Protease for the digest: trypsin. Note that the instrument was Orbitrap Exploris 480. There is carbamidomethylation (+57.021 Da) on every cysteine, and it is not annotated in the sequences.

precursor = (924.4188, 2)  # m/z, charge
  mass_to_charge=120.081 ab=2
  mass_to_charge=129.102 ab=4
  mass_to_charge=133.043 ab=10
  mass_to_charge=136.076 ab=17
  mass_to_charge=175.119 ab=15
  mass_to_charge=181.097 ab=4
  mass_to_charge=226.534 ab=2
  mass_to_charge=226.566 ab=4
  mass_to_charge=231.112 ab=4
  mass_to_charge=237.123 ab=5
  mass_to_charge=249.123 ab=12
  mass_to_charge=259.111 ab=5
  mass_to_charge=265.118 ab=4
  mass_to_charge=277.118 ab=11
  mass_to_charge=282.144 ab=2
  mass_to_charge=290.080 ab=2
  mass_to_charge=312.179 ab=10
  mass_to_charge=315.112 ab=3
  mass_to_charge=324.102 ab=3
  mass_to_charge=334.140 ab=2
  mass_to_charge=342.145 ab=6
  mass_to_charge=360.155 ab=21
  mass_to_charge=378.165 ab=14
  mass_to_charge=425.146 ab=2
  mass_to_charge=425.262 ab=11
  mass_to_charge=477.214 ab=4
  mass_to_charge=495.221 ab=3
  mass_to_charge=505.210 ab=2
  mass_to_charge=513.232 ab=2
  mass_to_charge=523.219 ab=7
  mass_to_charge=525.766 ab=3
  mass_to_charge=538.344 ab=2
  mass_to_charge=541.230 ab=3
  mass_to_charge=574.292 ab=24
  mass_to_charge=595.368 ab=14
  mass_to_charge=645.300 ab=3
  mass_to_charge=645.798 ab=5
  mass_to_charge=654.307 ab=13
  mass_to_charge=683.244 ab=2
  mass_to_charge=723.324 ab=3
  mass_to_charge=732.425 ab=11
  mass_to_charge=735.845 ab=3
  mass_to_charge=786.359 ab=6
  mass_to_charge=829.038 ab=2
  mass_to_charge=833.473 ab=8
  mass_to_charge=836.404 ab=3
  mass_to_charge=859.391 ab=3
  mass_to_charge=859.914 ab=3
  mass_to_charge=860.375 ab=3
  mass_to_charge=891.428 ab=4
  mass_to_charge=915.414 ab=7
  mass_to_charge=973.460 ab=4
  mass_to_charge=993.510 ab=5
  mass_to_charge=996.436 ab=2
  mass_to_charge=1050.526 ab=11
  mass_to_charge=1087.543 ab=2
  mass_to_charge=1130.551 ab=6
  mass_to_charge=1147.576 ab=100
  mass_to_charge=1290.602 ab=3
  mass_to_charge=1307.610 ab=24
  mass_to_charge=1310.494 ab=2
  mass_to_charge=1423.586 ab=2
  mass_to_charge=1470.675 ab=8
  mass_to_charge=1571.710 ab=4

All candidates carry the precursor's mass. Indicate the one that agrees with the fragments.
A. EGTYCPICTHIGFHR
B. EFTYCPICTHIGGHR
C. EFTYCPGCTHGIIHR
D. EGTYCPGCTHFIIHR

C, peptide EFTYCPGCTHGIIHR.

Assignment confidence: confident
Labelled peaks: imm(F) (120.081), imm(C(cam)) (133.043), imm(Y) (136.076), y1 (175.119), internal TY-CO (237.123), a2 (249.123), b2-H2O (259.111), internal TY (265.118), b2 (277.118), y2 (312.179), internal CPG (315.112), internal YC (324.102), b3-H2O (360.155), b3 (378.165), internal TYC (425.146), y3 (425.262), a4 (513.232), b4-H2O (523.219), y9++ (525.766), y4 (538.344), b4 (541.230), y10++ (574.292), y5 (595.368), y11-H2O++ (645.300), y11-NH3++ (645.798), y11++ (654.307), b5-H2O (683.244), y6 (732.425), y12++ (735.845), y13++ (786.359), y7 (833.473), parent-H2O++ (915.414), y8 (993.510), y9 (1050.526), y10-NH3 (1130.551), y10 (1147.576), y11 (1307.610), b11 (1310.494), b12 (1423.586), y12 (1470.675), y13 (1571.710)